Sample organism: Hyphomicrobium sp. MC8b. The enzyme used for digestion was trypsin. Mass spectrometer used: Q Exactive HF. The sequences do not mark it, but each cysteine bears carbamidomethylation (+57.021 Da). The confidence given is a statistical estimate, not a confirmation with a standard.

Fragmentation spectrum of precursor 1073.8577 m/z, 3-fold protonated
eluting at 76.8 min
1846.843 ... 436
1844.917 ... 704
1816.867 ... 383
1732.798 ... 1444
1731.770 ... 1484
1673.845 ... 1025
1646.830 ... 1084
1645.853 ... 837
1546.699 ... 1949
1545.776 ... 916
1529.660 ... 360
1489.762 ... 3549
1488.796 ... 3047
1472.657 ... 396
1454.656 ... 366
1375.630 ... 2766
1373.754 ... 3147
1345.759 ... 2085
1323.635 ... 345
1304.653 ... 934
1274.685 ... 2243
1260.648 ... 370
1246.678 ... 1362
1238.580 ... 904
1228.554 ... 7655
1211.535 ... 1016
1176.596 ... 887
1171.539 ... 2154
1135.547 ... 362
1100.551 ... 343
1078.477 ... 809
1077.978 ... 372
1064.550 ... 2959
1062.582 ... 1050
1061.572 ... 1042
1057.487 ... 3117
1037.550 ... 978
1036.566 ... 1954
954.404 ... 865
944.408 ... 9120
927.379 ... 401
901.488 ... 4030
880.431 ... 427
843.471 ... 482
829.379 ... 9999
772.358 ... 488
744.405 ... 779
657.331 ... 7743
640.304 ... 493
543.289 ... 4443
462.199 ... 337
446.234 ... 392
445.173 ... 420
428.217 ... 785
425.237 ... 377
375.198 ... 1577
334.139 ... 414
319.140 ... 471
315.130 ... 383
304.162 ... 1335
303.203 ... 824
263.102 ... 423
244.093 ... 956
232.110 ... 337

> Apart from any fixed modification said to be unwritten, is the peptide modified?
No, none to report.

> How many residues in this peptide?
30 residues in total.

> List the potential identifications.
1. LAQDFAVRYPLVDGQGNFGNIDGDNPAAER - 99%

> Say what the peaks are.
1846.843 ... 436 ?
1844.917 ... 704 b17
1816.867 ... 383 ?
1732.798 ... 1444 ?
1731.770 ... 1484 y17
1673.845 ... 1025 b15
1646.830 ... 1084 ?
1645.853 ... 837 ?
1546.699 ... 1949 y15
1545.776 ... 916 ?
1529.660 ... 360 y15-NH3
1489.762 ... 3549 ?
1488.796 ... 3047 b13
1472.657 ... 396 y14-NH3
1454.656 ... 366 ?
1375.630 ... 2766 y13
1373.754 ... 3147 b12
1345.759 ... 2085 a12
1323.635 ... 345 ?
1304.653 ... 934 ?
1274.685 ... 2243 b11
1260.648 ... 370 ?
1246.678 ... 1362 ?
1238.580 ... 904 ?
1228.554 ... 7655 y12
1211.535 ... 1016 y12-NH3
1176.596 ... 887 ?
1171.539 ... 2154 y11
1135.547 ... 362 ?
1100.551 ... 343 ?
1078.477 ... 809 ?
1077.978 ... 372 ?
1064.550 ... 2959 b9
1062.582 ... 1050 ?
1061.572 ... 1042 ?
1057.487 ... 3117 y10
1037.550 ... 978 ?
1036.566 ... 1954 ?
954.404 ... 865 ?
944.408 ... 9120 y9
927.379 ... 401 y9-NH3
901.488 ... 4030 b8
880.431 ... 427 ?
843.471 ... 482 ?
829.379 ... 9999 y8
772.358 ... 488 y7
744.405 ... 779 ?
657.331 ... 7743 y6
640.304 ... 493 y6-NH3
543.289 ... 4443 y5
462.199 ... 337 internal AQDF
446.234 ... 392 y4
445.173 ... 420 ?
428.217 ... 785 b4
425.237 ... 377 internal PLVD
375.198 ... 1577 y3
334.139 ... 414 internal DFA
319.140 ... 471 internal GNF
315.130 ... 383 internal AQD
304.162 ... 1335 y2
303.203 ... 824 ?
263.102 ... 423 internal DF
244.093 ... 956 internal QD
232.110 ... 337 ?

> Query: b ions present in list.
b4, b8, b9, b11, b12, b13, b15 and b17.

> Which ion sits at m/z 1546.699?
m/z 1546.699 is labelled y15, which refers to the last 15 residues (GNFGNIDGDNPAAER), charge 1+.

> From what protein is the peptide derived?
DNA topoisomerase 4 subunit A (parC, N0B3S7, Hyphomicrobium denitrificans), residues 97 to 126.